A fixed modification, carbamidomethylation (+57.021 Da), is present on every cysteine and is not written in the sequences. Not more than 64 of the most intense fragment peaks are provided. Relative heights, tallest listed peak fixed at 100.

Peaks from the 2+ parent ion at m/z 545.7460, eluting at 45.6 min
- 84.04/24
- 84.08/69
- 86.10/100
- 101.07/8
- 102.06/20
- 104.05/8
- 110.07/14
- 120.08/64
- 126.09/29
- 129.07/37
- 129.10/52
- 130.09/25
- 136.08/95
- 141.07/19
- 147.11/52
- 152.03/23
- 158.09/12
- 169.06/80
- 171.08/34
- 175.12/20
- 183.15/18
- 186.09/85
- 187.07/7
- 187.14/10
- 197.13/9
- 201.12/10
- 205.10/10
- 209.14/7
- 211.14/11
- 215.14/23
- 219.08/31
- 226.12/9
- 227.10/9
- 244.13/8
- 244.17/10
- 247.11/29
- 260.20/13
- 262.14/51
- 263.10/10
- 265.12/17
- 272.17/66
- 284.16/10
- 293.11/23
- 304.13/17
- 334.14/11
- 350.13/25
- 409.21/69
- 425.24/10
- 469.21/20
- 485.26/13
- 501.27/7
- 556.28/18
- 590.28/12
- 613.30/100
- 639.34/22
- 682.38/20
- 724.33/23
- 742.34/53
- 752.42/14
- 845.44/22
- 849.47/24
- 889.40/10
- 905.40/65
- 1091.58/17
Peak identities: 613.30 (y5), 136.08 (imm(Y)), 186.09 (b2), 169.06 (b2-NH3), 84.08 (imm(K-NH3)), 409.21 (y3), 905.40 (y7), 120.08 (imm(F)), 742.34 (y6), 129.10 (y1-H2O), 147.11 (y1), 262.14 (y2), 130.09 (y1-NH3), 350.13 (int(YEG)), 84.04 (imm(E-H2O)), 724.33 (y6-H2O), 293.11 (int(YE)), 102.06 (imm(E)), 556.28 (y4), 265.12 (int(YE-CO)), 158.09 (a2), 334.14 (int(EGF)), 263.10 (int(FD)), 205.10 (int(GF)), 101.07 (imm(Q)), 244.13 (y2-H2O), 187.07 (int(EG))
Ranked matches: {"GQYEGFFDK": "high, 99%"}
PTMs: none; Chemical formula: C51H67N11O16; Precursor mass error: +0.7 ppm; Share of listed intensity explained: 59%; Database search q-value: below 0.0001; Protein match: glutamate formimidoyltransferase (ftcD, A0A0B7GVZ6); Location: 142-150; Precursor neutral mass: 1089.477 Da

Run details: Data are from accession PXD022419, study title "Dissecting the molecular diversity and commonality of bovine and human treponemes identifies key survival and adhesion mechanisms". Recorded for this sample: organism: Treponema phagedenis; material: cell pellet. The protease here was trypsin. The data come from Q Exactive.